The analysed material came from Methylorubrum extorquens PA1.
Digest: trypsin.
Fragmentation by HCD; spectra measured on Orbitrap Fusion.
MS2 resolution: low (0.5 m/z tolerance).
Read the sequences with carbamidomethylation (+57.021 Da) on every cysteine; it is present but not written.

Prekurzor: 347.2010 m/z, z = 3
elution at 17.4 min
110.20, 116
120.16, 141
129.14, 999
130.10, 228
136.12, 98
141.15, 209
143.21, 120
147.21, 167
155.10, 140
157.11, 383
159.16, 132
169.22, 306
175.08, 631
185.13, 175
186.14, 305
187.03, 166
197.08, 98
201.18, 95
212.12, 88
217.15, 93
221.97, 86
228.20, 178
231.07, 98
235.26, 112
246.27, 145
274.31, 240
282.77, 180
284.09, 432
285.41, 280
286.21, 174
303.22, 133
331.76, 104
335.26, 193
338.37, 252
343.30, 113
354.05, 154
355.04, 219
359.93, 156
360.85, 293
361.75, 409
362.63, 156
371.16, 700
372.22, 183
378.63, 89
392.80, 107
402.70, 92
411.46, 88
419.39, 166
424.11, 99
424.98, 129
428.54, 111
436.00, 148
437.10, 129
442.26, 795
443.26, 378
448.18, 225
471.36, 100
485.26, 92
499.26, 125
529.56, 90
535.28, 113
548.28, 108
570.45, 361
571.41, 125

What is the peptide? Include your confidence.
SPADVKAPVR, 99%

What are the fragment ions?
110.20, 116 [none]
120.16, 141 [none]
129.14, 999 [none]
130.10, 228 [none]
136.12, 98 [none]
141.15, 209 [none]
143.21, 120 [none]
147.21, 167 [none]
155.10, 140 [none]
157.11, 383 [a(2) or y(1)-H2O]
159.16, 132 [none]
169.22, 306 [none]
175.08, 631 [y(1)]
185.13, 175 [b(2)]
186.14, 305 [y(3)^2 or b(4)^2]
187.03, 166 [none]
197.08, 98 [none]
201.18, 95 [none]
212.12, 88 [none]
217.15, 93 [none]
221.97, 86 [none]
228.20, 178 [none]
231.07, 98 [none]
235.26, 112 [none]
246.27, 145 [none]
274.31, 240 [none]
282.77, 180 [none]
284.09, 432 [none]
285.41, 280 [none]
286.21, 174 [none]
303.22, 133 [none]
331.76, 104 [none]
335.26, 193 [y(6)^2 or b(7)^2]
338.37, 252 [none]
343.30, 113 [none]
354.05, 154 [none]
355.04, 219 [none]
359.93, 156 [none]
360.85, 293 [none]
361.75, 409 [none]
362.63, 156 [none]
371.16, 700 [b(4) or y(3)]
372.22, 183 [none]
378.63, 89 [none]
392.80, 107 [y(7)^2]
402.70, 92 [none]
411.46, 88 [none]
419.39, 166 [none]
424.11, 99 [none]
424.98, 129 [none]
428.54, 111 [y(8)^2]
436.00, 148 [none]
437.10, 129 [none]
442.26, 795 [y(4)]
443.26, 378 [none]
448.18, 225 [none]
471.36, 100 [none]
485.26, 92 [none]
499.26, 125 [none]
529.56, 90 [none]
535.28, 113 [none]
548.28, 108 [none]
570.45, 361 [y(5)]
571.41, 125 [y(5) 13C]

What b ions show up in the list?
b2.

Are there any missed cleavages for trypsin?
n = 1; after K6.

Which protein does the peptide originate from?
Phosphate ABC transporter ATP-binding protein (pstB, A0A1S1P803), residues 15 to 24.

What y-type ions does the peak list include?
y1, y4, y5, y7 and y8.